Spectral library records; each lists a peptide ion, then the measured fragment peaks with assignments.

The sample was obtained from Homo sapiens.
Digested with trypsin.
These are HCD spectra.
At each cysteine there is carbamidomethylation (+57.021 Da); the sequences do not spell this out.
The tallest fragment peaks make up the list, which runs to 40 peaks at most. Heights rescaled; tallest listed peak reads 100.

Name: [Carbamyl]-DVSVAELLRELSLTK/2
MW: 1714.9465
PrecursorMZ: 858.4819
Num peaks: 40
120.081 38
129.103 42 y1-H2O
136.076 33
147.113 40 y1
242.150 49
248.161 82 y2
258.108 38 b2
327.131 74 b3-H2O
345.140 34 b3
426.202 51 b4-H2O
444.209 26 b4
448.276 41 y4
515.248 33 b5
729.926 32 y13^2+
753.167 26
779.463 69 y14^2+
836.978 96
846.504 34 y7
849.476 41 precursor-H2O^2+
849.971 83 precursor-NH3^2+
959.587 33 y8
1003.891 37
1004.222 44
1004.559 41
1057.480 65
1072.673 32 y9
1155.602 41 b10
1170.556 29
1201.718 50 y10
1268.688 37 b11
1272.756 100 y11
1328.642 34
1337.716 29 b12-H2O
1355.719 30 b12
1458.847 32 y13
1468.811 52 b13
1469.812 53 b13 M+1
1475.707 90
1569.842 31 b14
1570.839 33 b14 M+1
Estimated confidence: 99%

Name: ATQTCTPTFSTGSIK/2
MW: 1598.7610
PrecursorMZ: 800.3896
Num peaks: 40
101.072 23 imm(Q)
110.072 10
120.081 10 imm(F)
129.103 16 y1-H2O
147.113 16 y1
155.082 19 b2-H2O
175.119 13
209.160 9
209.172 25
212.103 17 internal TQ-H2O
213.088 7
230.114 16 internal TQ
246.182 5
283.141 15 b3-H2O
301.151 5 b3
324.119 9
384.188 12 b4-H2O
395.155 7
402.199 12 b4
404.252 7 y4
474.231 8
476.250 8
505.299 11 y5
592.331 15 y6
612.337 8
705.340 16 y13-H2O^2+
739.399 11 y7
750.797 18
825.354 5
851.464 13
916.440 36
937.500 100 y9
1015.504 12
1038.547 43 y10
1090.586 15
1113.556 17
1198.578 37 y11
1299.627 40 y12
1355.685 20
1400.673 10
Estimated confidence: 99%